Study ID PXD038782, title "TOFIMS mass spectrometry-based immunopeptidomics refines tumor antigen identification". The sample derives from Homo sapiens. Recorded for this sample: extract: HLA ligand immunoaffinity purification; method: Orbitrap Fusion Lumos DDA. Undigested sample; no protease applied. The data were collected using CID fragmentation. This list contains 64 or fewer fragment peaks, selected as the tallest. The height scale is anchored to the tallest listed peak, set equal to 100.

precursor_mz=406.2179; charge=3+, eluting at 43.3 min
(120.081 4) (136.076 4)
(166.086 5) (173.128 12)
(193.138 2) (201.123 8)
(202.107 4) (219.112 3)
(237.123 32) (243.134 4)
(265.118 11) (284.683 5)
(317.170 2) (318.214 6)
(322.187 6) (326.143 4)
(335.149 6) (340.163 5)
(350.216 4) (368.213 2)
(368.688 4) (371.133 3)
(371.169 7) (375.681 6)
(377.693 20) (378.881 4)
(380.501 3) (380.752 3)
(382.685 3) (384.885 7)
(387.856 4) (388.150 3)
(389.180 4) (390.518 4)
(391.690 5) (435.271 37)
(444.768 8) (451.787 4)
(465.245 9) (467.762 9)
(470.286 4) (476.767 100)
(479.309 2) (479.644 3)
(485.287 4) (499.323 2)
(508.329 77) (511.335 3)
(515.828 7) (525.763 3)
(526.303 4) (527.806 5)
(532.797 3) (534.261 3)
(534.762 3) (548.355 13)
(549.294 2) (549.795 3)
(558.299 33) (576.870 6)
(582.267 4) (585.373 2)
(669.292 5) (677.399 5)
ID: TYM(ox)KEILRF, probability 0.99
PTMs: oxidation on M3
Chemical formula: C56H89N13O15S
Precursor error: -0.3 ppm
Protein match: Sialin (SLC17A5, Q9NRA2)
Protein positions: 314-322
Organism: Homo sapiens
Precursor neutral mass: 1215.632 Da
Stretches of unproven order: M3-K4
Peaks accounted for: immonium F (120.08), immonium Y (136.08), y1 (166.09), a2 (237.12), internal EI (243.13), b2 (265.12), y2 (322.19), b5-H2O^2+ (326.14), b5^2+ (335.15), b6-H2O^2+ (382.69), precursor-CH4SO^3+ (384.89), b6^2+ (391.69), y3 (435.27), y7-CH4SO^2+ (444.77), y7-H2O^2+ (467.76), y7^2+ (476.77), y8-CH4SO^2+ (526.30), y4 (548.36), y8-H2O^2+ (549.29), y8-H2O^2+ isotope (549.80), y8^2+ (558.30), b5 (669.29), y5 (677.40)